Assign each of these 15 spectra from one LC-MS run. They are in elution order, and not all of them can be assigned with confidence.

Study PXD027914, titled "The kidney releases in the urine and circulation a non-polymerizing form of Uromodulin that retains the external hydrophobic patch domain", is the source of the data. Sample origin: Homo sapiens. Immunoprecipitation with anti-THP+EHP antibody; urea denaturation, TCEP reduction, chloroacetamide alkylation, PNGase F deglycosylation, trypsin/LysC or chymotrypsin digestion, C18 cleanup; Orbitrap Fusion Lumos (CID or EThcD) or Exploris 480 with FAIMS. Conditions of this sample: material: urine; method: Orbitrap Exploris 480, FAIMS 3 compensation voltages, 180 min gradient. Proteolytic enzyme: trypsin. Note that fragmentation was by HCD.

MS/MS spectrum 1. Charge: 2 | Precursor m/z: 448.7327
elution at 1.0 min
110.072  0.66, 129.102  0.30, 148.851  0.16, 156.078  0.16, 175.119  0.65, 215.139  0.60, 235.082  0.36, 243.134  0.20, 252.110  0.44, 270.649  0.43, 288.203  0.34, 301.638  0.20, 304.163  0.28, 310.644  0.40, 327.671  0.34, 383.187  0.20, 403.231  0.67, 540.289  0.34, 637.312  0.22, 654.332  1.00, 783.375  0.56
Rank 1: LENHVER
Confidence: firm, 99%
Alternative assignments: none close
PTMs: none
Theoretical neutral mass: 895.4512 Da
Intensity explained: 77%
Bond coverage: 6 of 6
Measured neutral mass: 895.451 Da
Interpreted peaks:
175.119 → y1 +R
304.163 → y2 +E
403.231 → y3 +V
540.289 → y4 +H
270.649 → y4++
654.332 → y5 +N
327.671 → y5++
783.375 → y6 +E
243.134 → b2 +LE
637.312 → y5-NH3
383.187 → y6-H2O++
215.139 → a2
252.110 → internal-NH
110.072 → imm. H

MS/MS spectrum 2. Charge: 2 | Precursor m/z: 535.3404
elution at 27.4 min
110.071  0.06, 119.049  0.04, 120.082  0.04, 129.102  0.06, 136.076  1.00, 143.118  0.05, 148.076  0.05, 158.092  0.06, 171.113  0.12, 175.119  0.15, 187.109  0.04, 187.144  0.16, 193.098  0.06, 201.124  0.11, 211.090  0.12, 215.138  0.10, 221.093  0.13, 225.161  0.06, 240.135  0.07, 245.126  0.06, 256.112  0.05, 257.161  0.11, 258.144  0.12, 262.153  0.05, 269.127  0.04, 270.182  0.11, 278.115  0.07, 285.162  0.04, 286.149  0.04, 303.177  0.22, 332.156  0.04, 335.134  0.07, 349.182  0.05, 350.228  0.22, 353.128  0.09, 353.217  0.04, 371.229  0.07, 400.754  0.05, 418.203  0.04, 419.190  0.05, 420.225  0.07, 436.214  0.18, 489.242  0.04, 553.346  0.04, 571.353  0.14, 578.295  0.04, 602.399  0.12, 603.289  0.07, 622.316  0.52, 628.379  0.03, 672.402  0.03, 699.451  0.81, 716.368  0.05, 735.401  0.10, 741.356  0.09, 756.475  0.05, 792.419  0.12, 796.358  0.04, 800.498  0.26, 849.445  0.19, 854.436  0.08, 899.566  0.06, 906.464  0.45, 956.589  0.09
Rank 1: LGVTPSVIRK
Confidence: firm, 99%
Alternative assignments: none close
PTMs: none
Theoretical neutral mass: 1068.6655 Da
Intensity explained: 29%
Bond coverage: 5 of 9
Measured neutral mass: 1068.666 Da
Interpreted peaks:
602.399 → y5
699.451 → y6 +P
350.228 → y6++
800.498 → y7 +T
400.754 → y7++
899.566 → y8 +V
956.589 → y9 +G
171.113 → b2 +LG
270.182 → b3 +V
371.229 → b4 +T
129.102 → y1-H2O
353.217 → b4-H2O
143.118 → a2
240.135 → internal-GVT-H2O
258.144 → internal-GVT
553.346 → internal-PSVIR

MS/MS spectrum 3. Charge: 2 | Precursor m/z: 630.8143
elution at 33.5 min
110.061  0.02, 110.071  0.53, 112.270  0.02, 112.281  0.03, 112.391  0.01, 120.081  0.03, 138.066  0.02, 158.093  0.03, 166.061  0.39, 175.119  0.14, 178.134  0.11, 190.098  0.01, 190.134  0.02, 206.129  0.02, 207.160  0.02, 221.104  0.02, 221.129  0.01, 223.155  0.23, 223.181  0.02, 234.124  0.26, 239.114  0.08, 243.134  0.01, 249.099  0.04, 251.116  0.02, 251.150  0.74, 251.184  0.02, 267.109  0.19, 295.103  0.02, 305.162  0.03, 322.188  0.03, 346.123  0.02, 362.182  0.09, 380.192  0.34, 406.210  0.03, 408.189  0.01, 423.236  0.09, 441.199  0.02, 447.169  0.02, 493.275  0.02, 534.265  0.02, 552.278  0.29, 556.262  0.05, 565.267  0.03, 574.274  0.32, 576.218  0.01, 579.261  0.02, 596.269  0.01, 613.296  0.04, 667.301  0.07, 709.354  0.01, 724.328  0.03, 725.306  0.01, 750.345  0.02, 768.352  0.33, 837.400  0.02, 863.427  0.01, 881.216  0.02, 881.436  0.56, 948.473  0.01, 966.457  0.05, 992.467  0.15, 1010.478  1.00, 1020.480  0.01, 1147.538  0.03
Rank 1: LHEITN(deam)ETFR
Confidence: firm, 99%
Alternative assignments: none close
PTMs: deamidation on N6
Theoretical neutral mass: 1259.6146 Da
Intensity explained: 80%
Bond coverage: 9 of 9
Measured neutral mass: 1259.614 Da
Interpreted peaks:
175.119 → y1 +R
322.188 → y2 +F
423.236 → y3 +T
552.278 → y4 +E
667.301 → y5 +N(deam)
768.352 → y6 +T
881.436 → y7 +I
1010.478 → y8 +E
1147.538 → y9 +H
574.274 → y9++
251.150 → b2 +LH
380.192 → b3 +E
493.275 → b4 +I
709.354 → b6 +TN(deam)
158.093 → y1-NH3
305.162 → y2-NH3
406.210 → y3-NH3
534.265 → y4-H2O
750.345 → y6-H2O
863.427 → y7-H2O
992.467 → y8-H2O
565.267 → y9-H2O++
362.182 → b3-H2O
223.155 → a2
239.114 → internal-HE-CO
243.134 → internal-EI
249.099 → internal-HE-H2O
267.109 → internal-HE
346.123 → internal-TN(deam)E
447.169 → internal-TN(deam)ET
110.071 → imm. H
120.081 → imm. F

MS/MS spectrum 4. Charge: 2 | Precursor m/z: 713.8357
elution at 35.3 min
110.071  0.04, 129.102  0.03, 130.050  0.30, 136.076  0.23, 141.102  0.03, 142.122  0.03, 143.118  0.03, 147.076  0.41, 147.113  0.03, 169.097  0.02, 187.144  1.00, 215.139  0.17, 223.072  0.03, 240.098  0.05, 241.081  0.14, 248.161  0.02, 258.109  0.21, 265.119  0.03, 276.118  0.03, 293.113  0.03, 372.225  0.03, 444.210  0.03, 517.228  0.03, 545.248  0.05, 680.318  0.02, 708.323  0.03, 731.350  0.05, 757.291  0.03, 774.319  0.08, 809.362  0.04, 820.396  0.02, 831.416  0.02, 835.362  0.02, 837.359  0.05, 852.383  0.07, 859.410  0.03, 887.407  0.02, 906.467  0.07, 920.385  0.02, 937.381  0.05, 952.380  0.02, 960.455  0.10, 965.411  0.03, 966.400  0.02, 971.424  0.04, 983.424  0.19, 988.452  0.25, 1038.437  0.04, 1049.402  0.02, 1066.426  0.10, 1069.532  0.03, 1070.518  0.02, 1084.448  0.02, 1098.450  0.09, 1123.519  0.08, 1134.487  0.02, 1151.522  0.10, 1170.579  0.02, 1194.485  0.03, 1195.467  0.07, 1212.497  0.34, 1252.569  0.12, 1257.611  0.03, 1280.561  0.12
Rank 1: unidentified
Measured neutral mass: 1425.657 Da

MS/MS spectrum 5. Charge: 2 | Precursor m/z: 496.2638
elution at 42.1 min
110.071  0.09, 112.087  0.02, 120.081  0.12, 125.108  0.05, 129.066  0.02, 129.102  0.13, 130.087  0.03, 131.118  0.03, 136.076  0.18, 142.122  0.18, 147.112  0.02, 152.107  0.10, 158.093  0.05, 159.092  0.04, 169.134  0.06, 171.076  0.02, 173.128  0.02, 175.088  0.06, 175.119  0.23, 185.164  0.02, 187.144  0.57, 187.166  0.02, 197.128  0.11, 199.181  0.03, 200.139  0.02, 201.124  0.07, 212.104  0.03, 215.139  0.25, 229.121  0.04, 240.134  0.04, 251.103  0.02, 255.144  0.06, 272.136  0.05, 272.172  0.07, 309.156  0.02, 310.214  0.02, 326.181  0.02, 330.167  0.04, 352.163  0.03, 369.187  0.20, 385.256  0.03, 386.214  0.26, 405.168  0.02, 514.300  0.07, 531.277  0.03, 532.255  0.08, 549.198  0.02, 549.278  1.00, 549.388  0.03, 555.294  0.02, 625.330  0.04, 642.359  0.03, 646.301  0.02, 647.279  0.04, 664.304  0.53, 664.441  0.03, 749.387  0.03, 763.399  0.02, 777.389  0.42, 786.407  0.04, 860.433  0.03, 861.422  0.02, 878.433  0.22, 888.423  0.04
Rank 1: LTIDYPNR
Confidence: firm, 98%
Alternative assignments: none close
PTMs: none
Theoretical neutral mass: 990.5134 Da
Intensity explained: 69%
Bond coverage: 6 of 7
Measured neutral mass: 990.513 Da
Interpreted peaks:
175.119 → y1 +R
386.214 → y3 +PN
549.278 → y4 +Y
664.304 → y5 +D
777.389 → y6 +I
878.433 → y7 +T
215.139 → b2 +LT
158.093 → y1-NH3
272.136 → y2-NH3
369.187 → y3-NH3
532.255 → y4-NH3
647.279 → y5-NH3
860.433 → y7-H2O
197.128 → b2-H2O
310.214 → b3-H2O
187.144 → a2
212.104 → internal-PN
330.167 → internal-TID
112.087 → imm. R-NH3
136.076 → imm. Y

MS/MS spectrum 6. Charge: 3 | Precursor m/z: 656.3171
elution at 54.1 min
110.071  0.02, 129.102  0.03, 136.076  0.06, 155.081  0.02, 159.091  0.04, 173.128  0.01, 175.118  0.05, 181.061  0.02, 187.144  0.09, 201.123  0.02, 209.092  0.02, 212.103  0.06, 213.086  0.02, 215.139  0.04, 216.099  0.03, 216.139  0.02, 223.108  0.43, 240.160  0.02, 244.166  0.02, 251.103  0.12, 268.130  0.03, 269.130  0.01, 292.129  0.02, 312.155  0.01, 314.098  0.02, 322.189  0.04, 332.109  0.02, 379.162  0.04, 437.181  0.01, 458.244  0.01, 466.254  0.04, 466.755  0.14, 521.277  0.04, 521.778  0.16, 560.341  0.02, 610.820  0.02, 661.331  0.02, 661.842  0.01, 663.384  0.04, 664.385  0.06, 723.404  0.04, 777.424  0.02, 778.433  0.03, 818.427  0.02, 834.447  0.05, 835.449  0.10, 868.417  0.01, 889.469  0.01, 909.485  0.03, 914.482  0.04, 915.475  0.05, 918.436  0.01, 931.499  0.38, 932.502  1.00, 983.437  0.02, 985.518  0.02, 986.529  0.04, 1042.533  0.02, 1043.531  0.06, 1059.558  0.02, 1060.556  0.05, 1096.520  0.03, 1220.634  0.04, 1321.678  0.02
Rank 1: SQN(deam)DTVTPDVWYTSKPK
Confidence: fair, 70%
Alternative assignments: other, speculative, 30%
Measured neutral mass: 1965.929 Da
Interpreted peaks:
244.166 → y2 +PK
560.341 → y5 +TSK
723.404 → y6 +Y
909.485 → y7 +W
1220.634 → y10 +PDV
610.820 → y10++
1321.678 → y11 +T
216.099 → b2 +SQ
129.102 → y1-H2O
314.098 → b3-NH3
136.076 → imm. Y
159.091 → imm. W

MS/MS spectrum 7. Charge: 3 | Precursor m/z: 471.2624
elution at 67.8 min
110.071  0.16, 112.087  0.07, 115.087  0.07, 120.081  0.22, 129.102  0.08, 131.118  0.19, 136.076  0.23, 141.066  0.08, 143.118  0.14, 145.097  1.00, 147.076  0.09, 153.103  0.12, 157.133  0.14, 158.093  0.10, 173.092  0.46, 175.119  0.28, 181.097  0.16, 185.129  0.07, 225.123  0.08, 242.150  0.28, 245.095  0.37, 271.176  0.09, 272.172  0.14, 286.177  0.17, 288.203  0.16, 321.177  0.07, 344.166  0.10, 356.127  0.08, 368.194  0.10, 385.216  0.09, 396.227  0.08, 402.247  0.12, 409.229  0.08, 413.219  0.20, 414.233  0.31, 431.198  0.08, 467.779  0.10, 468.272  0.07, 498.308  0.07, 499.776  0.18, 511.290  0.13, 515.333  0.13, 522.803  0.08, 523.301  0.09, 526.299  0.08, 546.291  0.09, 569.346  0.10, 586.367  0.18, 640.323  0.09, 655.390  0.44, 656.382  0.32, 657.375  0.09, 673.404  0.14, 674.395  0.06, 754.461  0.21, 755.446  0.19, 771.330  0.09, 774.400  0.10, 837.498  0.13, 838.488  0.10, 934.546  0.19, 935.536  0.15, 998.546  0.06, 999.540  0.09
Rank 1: TALQPM(ox)VS(-h2o)ALNIR
Confidence: good, 85%
Alternative assignments: TALQP(ox)MVS(-h2o)ALNIR, speculative, 5%
The peaks do not settle the modification site.
PTMs: oxidation on M6 and dehydration on S8
Theoretical neutral mass: 1410.7653 Da
Intensity explained: 60%
Bond coverage: 11 of 12
Measured neutral mass: 1410.765 Da
Interpreted peaks (first sequence):
175.119 → y1 +R
288.203 → y2 +I
402.247 → y3 +N
515.333 → y4 +L
586.367 → y5 +A
655.390 → y6 +S(-h2o)
754.461 → y7 +V
998.546 → y9 +PM(ox)
499.776 → y9++
173.092 → b2 +TA
286.177 → b3 +L
414.233 → b4 +Q
511.290 → b5 +P
158.093 → y1-NH3
271.176 → y2-NH3
385.216 → y3-NH3
498.308 → y4-NH3
569.346 → y5-NH3
837.498 → y8-CH4SO
934.546 → y9-CH4SO
467.779 → y9-CH4SO++
396.227 → b4-H2O
145.097 → a2
141.066 → internal-S(-h2o)A
157.133 → internal-AL-CO
185.129 → internal-AL
242.150 → internal-LQ
245.095 → internal-PM(ox)
344.166 → internal-PM(ox)V
368.194 → internal-S(-h2o)ALN
112.087 → imm. R-NH3

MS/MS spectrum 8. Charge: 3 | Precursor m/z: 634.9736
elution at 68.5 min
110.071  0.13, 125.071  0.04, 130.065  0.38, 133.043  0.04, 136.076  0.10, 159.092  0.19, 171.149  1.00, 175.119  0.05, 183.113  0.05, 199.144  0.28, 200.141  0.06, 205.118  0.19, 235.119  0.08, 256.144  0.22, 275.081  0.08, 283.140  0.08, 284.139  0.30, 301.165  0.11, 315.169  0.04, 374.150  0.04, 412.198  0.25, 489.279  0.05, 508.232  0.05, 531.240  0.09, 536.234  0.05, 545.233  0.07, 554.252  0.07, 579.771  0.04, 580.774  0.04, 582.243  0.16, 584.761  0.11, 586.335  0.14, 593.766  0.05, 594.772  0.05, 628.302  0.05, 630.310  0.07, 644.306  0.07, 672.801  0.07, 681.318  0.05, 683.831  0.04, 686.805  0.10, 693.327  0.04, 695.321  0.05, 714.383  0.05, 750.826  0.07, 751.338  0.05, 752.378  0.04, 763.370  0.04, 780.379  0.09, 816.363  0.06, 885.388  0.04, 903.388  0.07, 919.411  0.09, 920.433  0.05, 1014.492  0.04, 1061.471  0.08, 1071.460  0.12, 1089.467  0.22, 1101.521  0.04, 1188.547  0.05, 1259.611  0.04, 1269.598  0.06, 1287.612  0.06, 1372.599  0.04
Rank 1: VVGGC(cam)VAHPHSWPWQVS
Confidence: fair, 80%
Alternative assignments: other, speculative, 20%
Measured neutral mass: 1901.899 Da
Interpreted peaks:
205.118 → y2 +VS
199.144 → b2 +VV
780.379 → b8
1014.492 → b10 +PH
1101.521 → b11 +S
1287.612 → b12 +W
644.306 → b12++
315.169 → y3-H2O
1269.598 → b12-H2O
683.831 → b13-H2O++
171.149 → a2
1259.611 → a12
275.081 → internal-GGC(cam)
374.150 → internal-VGGC(cam)
412.198 → internal-PWQ
508.232 → internal-PHSW
110.071 → imm. H
133.043 → imm. C(cam)
159.092 → imm. W

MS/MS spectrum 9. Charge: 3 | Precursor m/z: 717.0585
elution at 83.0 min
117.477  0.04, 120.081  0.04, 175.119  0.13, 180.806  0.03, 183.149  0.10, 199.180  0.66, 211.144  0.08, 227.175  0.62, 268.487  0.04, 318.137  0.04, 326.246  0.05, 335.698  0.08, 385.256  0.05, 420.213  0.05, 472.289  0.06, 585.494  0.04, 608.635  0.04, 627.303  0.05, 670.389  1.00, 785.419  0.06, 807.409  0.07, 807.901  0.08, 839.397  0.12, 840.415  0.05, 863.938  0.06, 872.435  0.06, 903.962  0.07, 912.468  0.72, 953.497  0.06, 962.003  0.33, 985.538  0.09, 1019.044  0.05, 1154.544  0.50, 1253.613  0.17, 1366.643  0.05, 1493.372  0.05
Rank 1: IIVPLNNREN(deam)ISDPTSPLR
Confidence: tentative, 45%
Alternative assignments: IIVPLNN(deam)RENISDPTSPLR, speculative, 35%; IIVPLN(deam)NRENISDPTSPLR, speculative, 15%
The peaks do not settle the modification site.
Measured neutral mass: 2148.154 Da
Interpreted peaks (first sequence):
175.119 → y1 +R
385.256 → y3 +PL
472.289 → y4 +S
670.389 → y6 +PT
335.698 → y6++
785.419 → y7 +D
985.538 → y9 +IS
807.409 → y14++
863.938 → y15++ +L
912.468 → y16++ +P
962.003 → y17++ +V
227.175 → b2 +II
326.246 → b3 +V
903.962 → y16-NH3++
953.497 → y17-NH3++
199.180 → a2
183.149 → internal-PL-CO
211.144 → internal-PL

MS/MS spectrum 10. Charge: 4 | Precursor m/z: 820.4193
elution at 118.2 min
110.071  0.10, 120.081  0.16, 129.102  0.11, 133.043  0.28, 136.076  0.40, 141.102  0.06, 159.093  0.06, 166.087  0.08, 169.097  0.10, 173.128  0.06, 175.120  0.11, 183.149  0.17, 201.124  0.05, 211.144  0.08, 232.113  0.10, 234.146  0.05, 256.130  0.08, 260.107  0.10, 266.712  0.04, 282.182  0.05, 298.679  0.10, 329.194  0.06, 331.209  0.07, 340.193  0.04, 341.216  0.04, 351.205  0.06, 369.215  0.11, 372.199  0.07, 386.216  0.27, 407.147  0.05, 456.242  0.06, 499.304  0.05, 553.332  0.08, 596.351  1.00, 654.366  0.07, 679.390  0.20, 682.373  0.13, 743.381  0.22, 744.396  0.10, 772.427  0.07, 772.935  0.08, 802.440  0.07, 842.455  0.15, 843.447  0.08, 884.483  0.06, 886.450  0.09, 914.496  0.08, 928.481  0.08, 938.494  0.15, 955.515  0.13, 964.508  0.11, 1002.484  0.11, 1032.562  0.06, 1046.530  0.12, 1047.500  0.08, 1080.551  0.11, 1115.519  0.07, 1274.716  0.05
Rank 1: LPASLAEYTVTQLRPN(deam)ATYSVC(cam)VM(ox)PLGPGR
Confidence: fair, 80%
Alternative assignments: LPASLAEYTVTQ(deam)LRPNATYSVC(cam)VM(ox)PLGPGR, speculative, 10%
Measured neutral mass: 3277.648 Da
Interpreted peaks (first sequence):
175.120 → y1 +R
329.194 → y3 +PG
386.216 → y4 +G
499.304 → y5 +L
596.351 → y6 +P
298.679 → y6++
743.381 → y7 +M(ox)
372.199 → y7++
842.455 → y8 +V
1002.484 → y9 +C(cam)
211.144 → b2 +LP
282.182 → b3 +A
369.215 → b4 +S
553.332 → b6 +LA
682.373 → b7 +E
772.427 → b14++
964.508 → b18++
679.390 → y7-CH4SO
938.494 → y9-CH4SO
351.205 → b4-H2O
928.481 → b9-H2O
955.515 → b18-H2O++
1080.551 → b20-H2O++
183.149 → a2
341.216 → a4
141.102 → internal-PA-CO
169.097 → internal-PA
173.128 → internal-SL-CO
201.124 → internal-SL
232.113 → internal-VC(cam)-CO
256.130 → internal-PAS
260.107 → internal-VC(cam)
133.043 → imm. C(cam)
136.076 → imm. Y
772.935 → b14++ iso1

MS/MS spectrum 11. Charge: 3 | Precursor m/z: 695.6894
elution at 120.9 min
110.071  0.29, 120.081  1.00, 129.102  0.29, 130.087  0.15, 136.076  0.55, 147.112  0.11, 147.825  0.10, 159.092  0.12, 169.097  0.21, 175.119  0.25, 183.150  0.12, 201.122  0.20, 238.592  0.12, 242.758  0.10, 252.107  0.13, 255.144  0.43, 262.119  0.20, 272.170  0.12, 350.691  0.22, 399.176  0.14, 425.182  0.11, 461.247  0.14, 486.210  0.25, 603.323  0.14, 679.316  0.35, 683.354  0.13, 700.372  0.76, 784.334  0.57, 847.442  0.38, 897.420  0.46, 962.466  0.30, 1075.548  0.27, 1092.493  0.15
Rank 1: (carb)-AHFSPSNIILDFPAAGSAAR
Confidence: good, 90%
Alternative assignments: none close
PTMs: carbamylation on the N-terminus
Theoretical neutral mass: 2084.0439 Da
Intensity explained: 64%
Bond coverage: 12 of 19
Measured neutral mass: 2084.046 Da
Interpreted peaks:
175.119 → y1 +R
461.247 → y5
603.323 → y7 +AA
700.372 → y8 +P
350.691 → y8++
847.442 → y9 +F
962.466 → y10 +D
1075.548 → y11 +L
252.107 → b2 +(carb)-AH
399.176 → b3 +F
486.210 → b4 +S
784.334 → b7 +PSN
897.420 → b8 +I
683.354 → y8-NH3
169.097 → internal-PA
110.071 → imm. H
120.081 → imm. F

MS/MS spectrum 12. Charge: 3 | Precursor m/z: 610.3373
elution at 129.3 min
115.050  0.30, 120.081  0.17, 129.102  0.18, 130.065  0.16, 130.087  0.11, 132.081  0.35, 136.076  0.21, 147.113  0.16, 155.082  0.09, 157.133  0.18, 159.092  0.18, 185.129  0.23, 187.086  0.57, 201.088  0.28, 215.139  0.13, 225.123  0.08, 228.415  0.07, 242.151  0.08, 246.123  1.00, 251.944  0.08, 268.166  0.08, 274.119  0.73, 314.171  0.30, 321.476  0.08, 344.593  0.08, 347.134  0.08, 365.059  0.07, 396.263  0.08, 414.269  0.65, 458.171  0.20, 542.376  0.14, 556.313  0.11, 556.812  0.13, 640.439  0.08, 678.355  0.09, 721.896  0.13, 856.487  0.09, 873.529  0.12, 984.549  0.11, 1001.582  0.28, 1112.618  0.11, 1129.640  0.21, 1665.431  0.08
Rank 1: SWLAELQQW(diox)LKPGLK
Confidence: good, 90%
Alternative assignments: none close
PTMs: dioxidation on W9
Theoretical neutral mass: 1827.9883 Da
Intensity explained: 66%
Bond coverage: 8 of 14
Measured neutral mass: 1827.990 Da
Interpreted peaks:
147.113 → y1 +K
414.269 → y4 +PGL
542.376 → y5 +K
873.529 → y7 +W(diox)L
1001.582 → y8 +Q
1129.640 → y9 +Q
721.896 → y12++ +AEL
274.119 → b2 +SW
129.102 → y1-H2O
130.087 → y1-NH3
396.263 → y4-H2O
856.487 → y7-NH3
984.549 → y8-NH3
1112.618 → y9-NH3
556.812 → y9-NH3++
246.123 → a2
155.082 → internal-PG
157.133 → internal-LA-CO
185.129 → internal-LA
201.088 → internal-AE
242.151 → internal-LQ
268.166 → internal-PGL
314.171 → internal-LAE
347.134 → internal-QW(diox)
159.092 → imm. W

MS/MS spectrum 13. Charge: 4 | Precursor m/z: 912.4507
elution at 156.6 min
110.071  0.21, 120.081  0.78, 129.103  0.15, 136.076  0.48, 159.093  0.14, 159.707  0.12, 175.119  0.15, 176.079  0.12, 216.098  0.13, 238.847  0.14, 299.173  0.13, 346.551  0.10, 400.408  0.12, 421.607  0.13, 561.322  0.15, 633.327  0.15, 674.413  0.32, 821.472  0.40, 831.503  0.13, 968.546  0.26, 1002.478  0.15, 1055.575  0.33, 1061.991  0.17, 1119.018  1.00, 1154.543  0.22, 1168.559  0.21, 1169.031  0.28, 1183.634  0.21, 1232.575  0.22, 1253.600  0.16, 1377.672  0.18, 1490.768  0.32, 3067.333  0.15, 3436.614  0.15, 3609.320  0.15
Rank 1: VN(-nh3)GGYSGLRDVYLLHESYDDVQQSFFLAETLK
Confidence: speculative, 30%
Alternative assignments: other, fair, 70%
Measured neutral mass: 3645.774 Da
Interpreted peaks:
561.322 → y5
674.413 → y6 +L
821.472 → y7 +F
968.546 → y8 +F
1055.575 → y9 +S
1183.634 → y10 +Q
1002.478 → b10
1377.672 → b13 +VYL
1490.768 → b14 +L
1119.018 → b20++
1168.559 → b21++ +V
1232.575 → b22++ +Q
129.103 → y1-H2O
216.098 → internal-QS
110.071 → imm. H
120.081 → imm. F
136.076 → imm. Y

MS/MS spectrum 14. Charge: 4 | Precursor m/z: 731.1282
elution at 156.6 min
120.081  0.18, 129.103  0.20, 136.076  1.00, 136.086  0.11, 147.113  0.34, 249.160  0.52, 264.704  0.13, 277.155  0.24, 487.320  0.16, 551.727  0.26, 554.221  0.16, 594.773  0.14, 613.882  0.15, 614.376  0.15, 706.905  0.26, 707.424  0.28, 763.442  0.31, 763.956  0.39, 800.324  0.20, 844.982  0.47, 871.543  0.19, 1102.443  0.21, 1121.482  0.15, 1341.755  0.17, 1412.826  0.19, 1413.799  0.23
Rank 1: N(deam)ETHATYSNTLYLADEIIIRDLNIK
Confidence: good, 85%
Alternative assignments: other, speculative, 15%
PTMs: deamidation on N1
Theoretical neutral mass: 2920.4818 Da
Intensity explained: 74%
Bond coverage: 9 of 24
Measured neutral mass: 2920.484 Da
Interpreted peaks:
147.113 → y1 +K
487.320 → y4 +LNI
871.543 → y7 +IRD
613.882 → y10++ +EII
1341.755 → y11 +D
1412.826 → y12 +A
706.905 → y12++
763.442 → y13++ +L
844.982 → y14++ +Y
554.221 → b5
129.103 → y1-H2O
800.324 → b7-H2O
1102.443 → b10-H2O
551.727 → b10-H2O++
249.160 → internal-LY-CO
277.155 → internal-LY
136.076 → imm. Y

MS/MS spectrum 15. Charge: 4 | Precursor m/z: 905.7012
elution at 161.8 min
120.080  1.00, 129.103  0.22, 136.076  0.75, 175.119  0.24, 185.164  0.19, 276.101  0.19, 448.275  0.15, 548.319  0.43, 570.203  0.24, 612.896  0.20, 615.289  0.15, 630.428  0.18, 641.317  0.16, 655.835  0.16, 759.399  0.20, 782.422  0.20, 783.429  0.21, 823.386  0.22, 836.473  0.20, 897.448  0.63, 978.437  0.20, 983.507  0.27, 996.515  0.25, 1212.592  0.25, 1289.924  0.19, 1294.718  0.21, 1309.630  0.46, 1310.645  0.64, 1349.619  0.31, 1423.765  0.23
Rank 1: ALRLPEN(deam)TSYSDLTAFLTAASSPSEVDSFPYLR
Confidence: good, 85%
Alternative assignments: other, speculative, 15%
PTMs: deamidation on N7
Theoretical neutral mass: 3618.7730 Da
Intensity explained: 42%
Bond coverage: 6 of 32
Measured neutral mass: 3618.776 Da
Interpreted peaks:
175.119 → y1 +R
548.319 → y4 +PYL
782.422 → y6 +SF
897.448 → y7 +D
996.515 → y8 +V
1212.592 → y10 +SE
120.080 → imm. F
136.076 → imm. Y